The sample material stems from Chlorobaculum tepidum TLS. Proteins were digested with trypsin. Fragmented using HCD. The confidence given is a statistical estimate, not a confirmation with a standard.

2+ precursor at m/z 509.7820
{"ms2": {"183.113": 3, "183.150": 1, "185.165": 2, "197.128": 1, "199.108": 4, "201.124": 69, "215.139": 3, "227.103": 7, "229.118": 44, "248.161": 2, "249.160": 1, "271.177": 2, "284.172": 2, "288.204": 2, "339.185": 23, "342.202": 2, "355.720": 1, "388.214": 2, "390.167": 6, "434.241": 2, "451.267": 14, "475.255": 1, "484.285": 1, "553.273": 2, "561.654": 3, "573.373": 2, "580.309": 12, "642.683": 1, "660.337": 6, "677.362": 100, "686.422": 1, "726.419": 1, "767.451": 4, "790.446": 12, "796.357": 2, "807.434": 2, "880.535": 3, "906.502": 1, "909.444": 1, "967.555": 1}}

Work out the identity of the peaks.
y_2 +LR at 288.204; y_3 +Y at 451.267; y_4 +E at 580.309; y_5 +P at 677.362; y_5 2+ at 339.185; y_6 +L at 790.446; b_2 +DL at 229.118; b_3 +L at 342.202; y_2-NH3 at 271.177; y_3-NH3 at 434.241; y_5-NH3 at 660.337; a_2 at 201.124; PE-CO internal at 199.108; PE internal at 227.103; PEY internal at 390.167

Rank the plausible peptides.
DLLPEYLR
Probability correct: 0.99

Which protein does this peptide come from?
Chaperone protein HtpG (htpG, Q8KE61), residues 311 to 318.

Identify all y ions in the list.
y2, y3, y4, y5 and y6.